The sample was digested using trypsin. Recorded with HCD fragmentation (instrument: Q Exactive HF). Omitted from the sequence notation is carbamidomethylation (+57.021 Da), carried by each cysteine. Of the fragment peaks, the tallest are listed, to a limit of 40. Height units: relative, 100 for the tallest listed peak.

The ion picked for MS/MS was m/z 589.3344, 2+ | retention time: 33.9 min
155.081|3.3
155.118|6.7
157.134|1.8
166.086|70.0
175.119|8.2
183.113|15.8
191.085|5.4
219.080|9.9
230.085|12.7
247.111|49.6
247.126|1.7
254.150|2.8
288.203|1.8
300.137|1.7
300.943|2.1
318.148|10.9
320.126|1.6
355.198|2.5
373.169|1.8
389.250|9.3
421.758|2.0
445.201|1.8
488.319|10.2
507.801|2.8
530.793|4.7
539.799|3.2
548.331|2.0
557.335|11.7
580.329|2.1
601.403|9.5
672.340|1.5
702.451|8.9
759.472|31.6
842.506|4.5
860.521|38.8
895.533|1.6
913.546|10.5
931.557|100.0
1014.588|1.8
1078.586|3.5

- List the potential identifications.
  VM[+15.9949]ATGTIVTLR
Estimated confidence: confident

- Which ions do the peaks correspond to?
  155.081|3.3 n/a
155.118|6.7 n/a
157.134|1.8 n/a
166.086|70.0 n/a
175.119|8.2 y1+
183.113|15.8 b2-CH4SO+
191.085|5.4 internal M[+15.9949]A-CO
219.080|9.9 internal M[+15.9949]A
230.085|12.7 n/a
247.111|49.6 b2+
247.126|1.7 n/a
254.150|2.8 b3-CH4SO+
288.203|1.8 y2+
300.137|1.7 b3-H2O+
300.943|2.1 n/a
318.148|10.9 b3+
320.126|1.6 internal M[+15.9949]AT
355.198|2.5 b4-CH4SO+
373.169|1.8 n/a
389.250|9.3 y3+
421.758|2.0 y8-H2O++
445.201|1.8 n/a
488.319|10.2 y4+
507.801|2.8 y10-CH4SO++
530.793|4.7 y10-H2O++
539.799|3.2 y10++
548.331|2.0 n/a
557.335|11.7 precursor-CH4SO++
580.329|2.1 precursor-H2O++
601.403|9.5 y5+
672.340|1.5 b7-H2O+
702.451|8.9 y6+
759.472|31.6 y7+
842.506|4.5 y8-H2O+
860.521|38.8 y8+
895.533|1.6 n/a
913.546|10.5 y9-H2O+
931.557|100.0 y9+
1014.588|1.8 y10-CH4SO+
1078.586|3.5 y10+

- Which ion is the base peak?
  You are looking at y9+ at m/z 931.557, which corresponds to the last 9 residues (ATGTIVTLR), charge 1+.

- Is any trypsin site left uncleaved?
  The peptide contains none.

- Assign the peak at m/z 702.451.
  Ion: y6+. m/z: 702.451. Corresponds to the last 6 residues (TIVTLR), charge 1+.